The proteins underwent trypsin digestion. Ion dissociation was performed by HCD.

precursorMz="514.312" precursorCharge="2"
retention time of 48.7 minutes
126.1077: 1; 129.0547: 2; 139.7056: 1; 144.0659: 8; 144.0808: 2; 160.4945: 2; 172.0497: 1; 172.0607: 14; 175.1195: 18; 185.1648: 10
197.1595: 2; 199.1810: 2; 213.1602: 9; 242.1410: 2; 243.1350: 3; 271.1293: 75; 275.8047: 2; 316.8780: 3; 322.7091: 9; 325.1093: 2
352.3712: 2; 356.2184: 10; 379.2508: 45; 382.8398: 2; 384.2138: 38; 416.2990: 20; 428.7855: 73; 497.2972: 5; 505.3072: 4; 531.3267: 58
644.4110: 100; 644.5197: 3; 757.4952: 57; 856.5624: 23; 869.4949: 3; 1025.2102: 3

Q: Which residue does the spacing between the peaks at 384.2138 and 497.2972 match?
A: Taking the difference yields 113.0834, in agreement with leucine or isoleucine (L/I), residue mass 113.0841.

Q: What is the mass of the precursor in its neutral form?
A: 1026.609 Da, the result of (m/z minus 1.00728) times 2.

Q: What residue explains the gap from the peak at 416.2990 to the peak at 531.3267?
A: They sit 115.0277 apart, and that matches aspartate (D) (residue mass 115.0269).

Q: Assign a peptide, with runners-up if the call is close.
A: [Acetyl]-EVLLDIKR
Confidence: confident

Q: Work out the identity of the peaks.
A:
175.1195	y1
416.2990	y3
531.3267	y4
644.4110	y5
322.7091	y5 2+
757.4952	y6
379.2508	y6 2+
856.5624	y7
428.7855	y7 2+
172.0607	b1
271.1293	b2
384.2138	b3
497.2972	b4
144.0659	a1
243.1350	a2
356.2184	a3
505.3072	p-H2O 2+
185.1648	int. VL-CO
213.1602	int. VL

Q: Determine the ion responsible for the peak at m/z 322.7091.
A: m/z 322.7091 = y5 2+; the last 5 residues (LDIKR), charge 2+.

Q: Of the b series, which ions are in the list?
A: b1, b2, b3 and b4.